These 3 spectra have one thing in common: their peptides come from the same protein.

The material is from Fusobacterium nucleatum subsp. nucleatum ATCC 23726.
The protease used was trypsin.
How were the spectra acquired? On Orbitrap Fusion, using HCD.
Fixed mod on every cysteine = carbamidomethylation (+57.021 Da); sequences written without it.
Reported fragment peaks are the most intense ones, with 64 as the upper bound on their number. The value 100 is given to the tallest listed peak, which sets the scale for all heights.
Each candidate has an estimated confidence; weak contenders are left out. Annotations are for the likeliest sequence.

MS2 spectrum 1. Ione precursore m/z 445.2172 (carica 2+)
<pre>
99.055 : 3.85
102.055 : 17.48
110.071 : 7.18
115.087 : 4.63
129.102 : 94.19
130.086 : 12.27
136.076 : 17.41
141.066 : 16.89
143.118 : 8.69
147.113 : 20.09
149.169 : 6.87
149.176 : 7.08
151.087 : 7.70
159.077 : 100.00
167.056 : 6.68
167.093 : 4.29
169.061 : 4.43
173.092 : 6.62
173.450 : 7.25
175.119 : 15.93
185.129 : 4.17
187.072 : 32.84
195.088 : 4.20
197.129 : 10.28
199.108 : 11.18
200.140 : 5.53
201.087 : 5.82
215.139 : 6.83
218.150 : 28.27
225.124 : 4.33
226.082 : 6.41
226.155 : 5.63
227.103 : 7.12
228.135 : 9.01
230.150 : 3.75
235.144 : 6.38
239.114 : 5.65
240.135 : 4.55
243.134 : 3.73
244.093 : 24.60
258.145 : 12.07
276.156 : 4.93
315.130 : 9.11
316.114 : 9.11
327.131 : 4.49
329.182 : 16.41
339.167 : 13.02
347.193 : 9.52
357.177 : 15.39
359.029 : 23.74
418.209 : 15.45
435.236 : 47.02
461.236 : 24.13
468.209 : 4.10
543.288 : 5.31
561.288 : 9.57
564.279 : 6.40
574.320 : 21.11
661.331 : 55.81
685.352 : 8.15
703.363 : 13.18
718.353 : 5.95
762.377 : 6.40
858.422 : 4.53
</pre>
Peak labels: 102.055 Imm-E; 129.102 y1-H2O; 130.086 y1-NH3; 147.113 y1; 159.077 a2; 169.061 b2-H2O; 187.072 b2; 200.140 y2-H2O; 218.150 y2; 315.130 int(NEA); 316.114 b3; 329.182 y3-H2O; 339.167 int(EIN-H2O); 347.193 y3; 357.177 int(EIN); 461.236 y4; 574.320 y5; 685.352 y6-H2O; 703.363 y6
Top hit: DAEINEAK (99%)

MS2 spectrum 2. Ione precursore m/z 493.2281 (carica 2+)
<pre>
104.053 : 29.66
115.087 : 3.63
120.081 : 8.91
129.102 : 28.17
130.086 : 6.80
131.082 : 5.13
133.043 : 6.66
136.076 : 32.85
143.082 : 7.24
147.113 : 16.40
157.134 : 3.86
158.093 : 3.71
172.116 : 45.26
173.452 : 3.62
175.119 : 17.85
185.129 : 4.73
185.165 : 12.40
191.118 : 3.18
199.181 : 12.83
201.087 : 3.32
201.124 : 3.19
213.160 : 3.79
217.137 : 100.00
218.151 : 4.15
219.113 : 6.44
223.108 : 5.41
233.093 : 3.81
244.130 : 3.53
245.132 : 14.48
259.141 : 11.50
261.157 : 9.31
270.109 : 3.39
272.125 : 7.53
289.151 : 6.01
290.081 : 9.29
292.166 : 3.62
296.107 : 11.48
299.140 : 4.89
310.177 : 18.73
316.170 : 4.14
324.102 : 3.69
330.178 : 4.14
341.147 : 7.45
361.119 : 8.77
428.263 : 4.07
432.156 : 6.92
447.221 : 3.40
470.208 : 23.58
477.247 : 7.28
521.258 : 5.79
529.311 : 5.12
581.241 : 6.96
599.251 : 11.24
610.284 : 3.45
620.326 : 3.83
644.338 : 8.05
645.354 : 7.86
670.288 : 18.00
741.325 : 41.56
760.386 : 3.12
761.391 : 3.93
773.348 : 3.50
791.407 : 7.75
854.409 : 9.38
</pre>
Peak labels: 104.053 Imm-M; 115.087 int(AA-CO); 129.102 y1-H2O; 130.086 y1-NH3; 133.043 Imm-C(cam); 136.076 Imm-Y; 143.082 int(AA); 147.113 y1; 157.134 int(LA-CO); 185.129 int(LA); 201.087 int(AE); 217.137 a2; 245.132 b2; 272.125 int(AAE); 290.081 int(EC); 292.166 y2-H2O; 296.107 int(CY-CO); 310.177 y2; 316.170 b3; 324.102 int(CY); 361.119 int(AEC); 432.156 int(AAEC); 470.208 y3; 581.241 y4-H2O; 599.251 y4; 670.288 y5; 741.325 y6; 854.409 y7
Top hit: MLAAECYK (99%)

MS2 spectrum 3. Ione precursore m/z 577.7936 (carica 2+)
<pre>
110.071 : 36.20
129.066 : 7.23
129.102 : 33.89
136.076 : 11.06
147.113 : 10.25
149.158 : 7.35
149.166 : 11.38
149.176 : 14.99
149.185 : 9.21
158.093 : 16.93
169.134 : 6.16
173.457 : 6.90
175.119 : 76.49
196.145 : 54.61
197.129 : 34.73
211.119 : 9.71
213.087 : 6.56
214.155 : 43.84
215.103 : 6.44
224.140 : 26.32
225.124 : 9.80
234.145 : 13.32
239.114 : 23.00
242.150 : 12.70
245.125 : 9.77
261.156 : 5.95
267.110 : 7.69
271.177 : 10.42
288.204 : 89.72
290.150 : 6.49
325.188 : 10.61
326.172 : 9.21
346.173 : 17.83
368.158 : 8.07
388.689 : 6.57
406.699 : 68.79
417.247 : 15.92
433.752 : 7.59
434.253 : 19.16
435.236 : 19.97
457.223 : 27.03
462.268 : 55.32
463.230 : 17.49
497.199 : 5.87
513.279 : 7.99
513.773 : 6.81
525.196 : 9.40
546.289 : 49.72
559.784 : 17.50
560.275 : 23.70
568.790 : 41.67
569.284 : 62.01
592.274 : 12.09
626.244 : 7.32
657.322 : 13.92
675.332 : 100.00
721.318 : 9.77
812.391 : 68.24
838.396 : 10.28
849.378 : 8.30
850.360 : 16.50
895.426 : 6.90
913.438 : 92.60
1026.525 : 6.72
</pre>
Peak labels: 110.071 Imm-H; 158.093 y1-NH3; 175.119 y1; 211.119 int(TH-CO); 214.155 a2; 224.140 b2-H2O; 225.124 b2-NH3; 239.114 int(TH); 242.150 b2; 267.110 int(HE); 271.177 y2-NH3; 288.204 y2; 325.188 b3-H2O; 326.172 b3-NH3; 368.158 int(THE); 406.699 y6^2; 417.247 y3; 457.223 y7^2; 463.230 b4-NH3; 497.199 int(THEE); 525.196 int(HEEE); 546.289 y4; 568.790 p-H2O^2; 569.284 p-NH3^2; 592.274 b5-NH3; 657.322 y5-H2O; 675.332 y5; 721.318 b6-NH3; 812.391 y6; 849.378 b7-H2O; 850.360 b7-NH3; 895.426 y7-H2O; 913.438 y7; 1026.525 y8
Top hit: QLTHEEEIR (99%)

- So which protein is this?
  Tyrosine--tRNA ligase (tyrS, Q8RH57).

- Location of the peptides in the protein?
  QLTHEEEIR (20-28), MLAAECYK (151-158), DAEINEAK (288-295).

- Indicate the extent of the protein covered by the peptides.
  25 of its 406 residues (6%).